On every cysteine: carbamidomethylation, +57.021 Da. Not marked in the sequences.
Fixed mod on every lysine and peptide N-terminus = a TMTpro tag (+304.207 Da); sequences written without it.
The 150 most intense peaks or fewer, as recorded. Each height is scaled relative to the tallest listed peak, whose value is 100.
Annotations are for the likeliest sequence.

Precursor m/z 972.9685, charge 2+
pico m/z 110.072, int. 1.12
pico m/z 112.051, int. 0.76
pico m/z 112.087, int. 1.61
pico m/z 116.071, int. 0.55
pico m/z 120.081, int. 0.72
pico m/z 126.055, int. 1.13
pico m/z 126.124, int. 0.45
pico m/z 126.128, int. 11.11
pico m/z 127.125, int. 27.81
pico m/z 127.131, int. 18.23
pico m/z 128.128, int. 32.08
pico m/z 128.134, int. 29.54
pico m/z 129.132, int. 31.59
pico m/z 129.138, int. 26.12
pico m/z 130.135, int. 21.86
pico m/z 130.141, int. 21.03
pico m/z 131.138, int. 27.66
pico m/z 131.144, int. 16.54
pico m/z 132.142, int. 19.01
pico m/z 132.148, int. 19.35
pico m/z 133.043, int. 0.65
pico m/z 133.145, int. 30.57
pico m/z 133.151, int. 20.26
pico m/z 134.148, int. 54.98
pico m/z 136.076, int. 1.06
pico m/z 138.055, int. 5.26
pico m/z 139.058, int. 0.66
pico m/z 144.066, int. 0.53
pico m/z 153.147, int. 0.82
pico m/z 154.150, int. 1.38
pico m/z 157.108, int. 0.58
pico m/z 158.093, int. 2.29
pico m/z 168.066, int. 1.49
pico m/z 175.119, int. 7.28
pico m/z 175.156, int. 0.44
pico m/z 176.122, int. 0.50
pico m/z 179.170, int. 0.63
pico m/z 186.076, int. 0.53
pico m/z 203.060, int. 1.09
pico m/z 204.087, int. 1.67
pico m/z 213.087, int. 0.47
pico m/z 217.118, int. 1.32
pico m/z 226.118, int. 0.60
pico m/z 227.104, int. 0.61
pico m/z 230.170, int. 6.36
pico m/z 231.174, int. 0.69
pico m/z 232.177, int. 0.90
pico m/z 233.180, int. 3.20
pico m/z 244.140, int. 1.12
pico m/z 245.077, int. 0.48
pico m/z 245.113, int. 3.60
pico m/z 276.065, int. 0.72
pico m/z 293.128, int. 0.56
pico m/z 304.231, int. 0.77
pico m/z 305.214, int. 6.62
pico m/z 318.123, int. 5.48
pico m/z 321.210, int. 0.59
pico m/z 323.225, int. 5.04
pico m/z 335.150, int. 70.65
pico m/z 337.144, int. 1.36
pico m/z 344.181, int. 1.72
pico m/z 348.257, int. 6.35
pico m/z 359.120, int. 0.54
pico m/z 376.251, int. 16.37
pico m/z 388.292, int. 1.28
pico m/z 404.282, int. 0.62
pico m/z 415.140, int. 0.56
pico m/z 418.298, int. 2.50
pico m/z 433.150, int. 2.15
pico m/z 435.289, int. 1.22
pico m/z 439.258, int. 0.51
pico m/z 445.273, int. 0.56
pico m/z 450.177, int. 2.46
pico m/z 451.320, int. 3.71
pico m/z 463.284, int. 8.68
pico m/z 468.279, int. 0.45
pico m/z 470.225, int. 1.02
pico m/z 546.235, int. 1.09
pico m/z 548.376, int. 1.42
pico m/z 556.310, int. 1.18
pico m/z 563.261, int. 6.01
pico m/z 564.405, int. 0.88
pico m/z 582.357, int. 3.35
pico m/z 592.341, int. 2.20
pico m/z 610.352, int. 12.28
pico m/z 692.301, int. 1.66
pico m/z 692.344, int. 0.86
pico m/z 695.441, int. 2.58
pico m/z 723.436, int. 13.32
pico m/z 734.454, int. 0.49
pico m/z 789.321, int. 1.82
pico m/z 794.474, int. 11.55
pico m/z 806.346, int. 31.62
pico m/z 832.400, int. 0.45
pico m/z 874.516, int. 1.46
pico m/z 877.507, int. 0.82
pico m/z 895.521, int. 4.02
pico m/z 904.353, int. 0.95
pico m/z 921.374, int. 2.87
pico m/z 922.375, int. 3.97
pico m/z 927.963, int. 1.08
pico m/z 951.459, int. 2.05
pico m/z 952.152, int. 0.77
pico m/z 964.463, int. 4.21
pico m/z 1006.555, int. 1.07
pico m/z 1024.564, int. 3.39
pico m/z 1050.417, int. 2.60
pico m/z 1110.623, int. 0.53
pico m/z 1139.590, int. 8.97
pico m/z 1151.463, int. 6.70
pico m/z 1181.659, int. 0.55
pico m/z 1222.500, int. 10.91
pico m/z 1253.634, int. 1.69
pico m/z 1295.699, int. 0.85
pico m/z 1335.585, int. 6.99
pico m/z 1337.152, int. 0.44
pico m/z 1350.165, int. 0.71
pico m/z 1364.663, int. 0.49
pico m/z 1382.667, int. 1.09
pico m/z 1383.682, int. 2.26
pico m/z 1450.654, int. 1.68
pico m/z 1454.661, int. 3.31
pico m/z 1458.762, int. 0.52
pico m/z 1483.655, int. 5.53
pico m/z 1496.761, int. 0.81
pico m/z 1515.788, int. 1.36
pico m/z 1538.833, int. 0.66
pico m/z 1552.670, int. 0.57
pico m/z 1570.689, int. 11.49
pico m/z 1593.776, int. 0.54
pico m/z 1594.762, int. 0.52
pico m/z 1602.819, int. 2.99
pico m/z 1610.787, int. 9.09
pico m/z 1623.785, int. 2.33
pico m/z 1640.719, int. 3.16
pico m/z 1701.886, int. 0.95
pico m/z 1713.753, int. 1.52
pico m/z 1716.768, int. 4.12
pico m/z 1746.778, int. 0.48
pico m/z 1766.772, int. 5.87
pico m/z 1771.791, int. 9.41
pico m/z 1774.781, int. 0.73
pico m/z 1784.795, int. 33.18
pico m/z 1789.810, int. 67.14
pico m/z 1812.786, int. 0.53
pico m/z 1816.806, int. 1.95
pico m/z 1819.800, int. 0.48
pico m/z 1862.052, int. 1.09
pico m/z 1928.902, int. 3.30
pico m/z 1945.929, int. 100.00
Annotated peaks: [(175.119, "y1 +R"), (335.150, "y2 +C"), (450.177, "y3 +D"), (563.261, "y4 +L"), (692.301, "y5 +E"), (806.346, "y6 +N"), (921.374, "y7 +D"), (1050.417, "y8 +E"), (1151.463, "y9 +T"), (1222.500, "y10 +A"), (1335.585, "y11 +L"), (376.251, "b1 +A"), (463.284, "b2 +S"), (610.352, "b3 +F"), (723.436, "b4 +L"), (794.474, "b5 +A"), (895.521, "b6 +T"), (1024.564, "b7 +E"), (1139.590, "b8 +D"), (1253.634, "b9 +N"), (1382.667, "b10 +E"), (1610.787, "b12 +LD"), (157.108, "y1-H2O"), (158.093, "y1-NH3"), (318.123, "y2-NH3"), (433.150, "y3-NH3"), (546.235, "y4-NH3"), (789.321, "y6-NH3"), (904.353, "y7-NH3"), (1552.670, "y13-NH3"), (445.273, "b2-H2O"), (592.341, "b3-H2O"), (877.507, "b6-H2O"), (1006.555, "b7-H2O"), (1364.663, "b10-H2O"), (348.257, "a1"), (435.289, "a2"), (582.357, "a3"), (695.441, "a4"), (964.463, "precursor-NH3++"), (245.077, "int ED"), (276.065, "int DC"), (359.120, "int EDN"), (112.087, "Imm-R-NH3"), (120.081, "Imm-F"), (133.043, "Imm-C(cam)"), (305.214, "whole tag"), (126.124, "tag reporter"), (126.128, "tag reporter"), (127.125, "tag reporter"), (127.131, "tag reporter"), (128.128, "tag reporter"), (128.134, "tag reporter"), (129.132, "tag reporter"), (129.138, "tag reporter"), (130.135, "tag reporter"), (130.141, "tag reporter"), (131.138, "tag reporter"), (131.144, "tag reporter"), (132.142, "tag reporter"), (132.148, "tag reporter"), (133.145, "tag reporter"), (133.151, "tag reporter"), (134.148, "tag reporter"), (176.122, "y1 isotope")]
Leading candidate: ASFLATEDNELDCR - 99%
PTMs: only the fixed ones; Molecular formula: C75[13C]7H130N20[15N]2O30S; Monoisotopic mass: 1943.9219 Da; Source protein: Heparin cofactor 2 (SERPIND1, A0A9F2R8N1); Precursor neutral mass: 1943.922 Da; Residues whose order the peaks leave open: none

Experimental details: Derived from Python bivittatus. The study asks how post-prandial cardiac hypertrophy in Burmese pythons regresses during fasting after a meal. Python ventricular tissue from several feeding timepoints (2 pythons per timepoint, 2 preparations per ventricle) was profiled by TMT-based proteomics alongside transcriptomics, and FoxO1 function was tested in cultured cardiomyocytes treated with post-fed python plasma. Protein cleavage by trypsin. Instrument used: Q Exactive HF-X. Peaks come from MaxQuant's processed lists, in which most multiply charged fragments are given as 1+.